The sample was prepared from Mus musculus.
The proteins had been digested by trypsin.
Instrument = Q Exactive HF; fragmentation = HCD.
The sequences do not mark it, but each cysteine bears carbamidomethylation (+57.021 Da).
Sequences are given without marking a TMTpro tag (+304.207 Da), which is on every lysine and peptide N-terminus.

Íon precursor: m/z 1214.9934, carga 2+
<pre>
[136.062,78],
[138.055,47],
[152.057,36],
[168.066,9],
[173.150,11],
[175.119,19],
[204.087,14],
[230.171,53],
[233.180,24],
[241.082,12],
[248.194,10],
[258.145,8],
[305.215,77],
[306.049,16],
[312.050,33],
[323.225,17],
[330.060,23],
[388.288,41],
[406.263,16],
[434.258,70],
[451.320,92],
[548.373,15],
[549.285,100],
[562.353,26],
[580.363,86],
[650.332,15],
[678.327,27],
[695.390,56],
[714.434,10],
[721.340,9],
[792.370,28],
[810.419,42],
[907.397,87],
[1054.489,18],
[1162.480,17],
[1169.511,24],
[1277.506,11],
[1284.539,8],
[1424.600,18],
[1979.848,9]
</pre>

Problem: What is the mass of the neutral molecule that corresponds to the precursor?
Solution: Multiplying (m/z − 1.00728) by 2 gives a neutral mass of 2427.972 Da.

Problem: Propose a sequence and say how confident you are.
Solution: EDENDAS(+79.97)DDEDDDEK, 0.99

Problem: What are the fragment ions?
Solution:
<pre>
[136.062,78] none,
[138.055,47] none,
[152.057,36] none,
[168.066,9] none,
[173.150,11] none,
[175.119,19] none,
[204.087,14] none,
[230.171,53] none,
[233.180,24] none,
[241.082,12] none,
[248.194,10] none,
[258.145,8] none,
[305.215,77] whole tag,
[306.049,16] none,
[312.050,33] none,
[323.225,17] none,
[330.060,23] none,
[388.288,41] none,
[406.263,16] a1,
[434.258,70] b1,
[451.320,92] y1,
[548.373,15] none,
[549.285,100] b2,
[562.353,26] y2-18,
[580.363,86] y2,
[650.332,15] a3,
[678.327,27] b3,
[695.390,56] y3,
[714.434,10] none,
[721.340,9] none,
[792.370,28] b4,
[810.419,42] y4,
[907.397,87] b5,
[1054.489,18] y6,
[1162.480,17] b8-98,
[1169.511,24] y7,
[1277.506,11] b9-98,
[1284.539,8] y8,
[1424.600,18] y10-98,
[1979.848,9] none
</pre>

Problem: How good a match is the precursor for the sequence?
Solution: Compared with the calculated m/z (1214.9859), the error amounts to +6.2 ppm.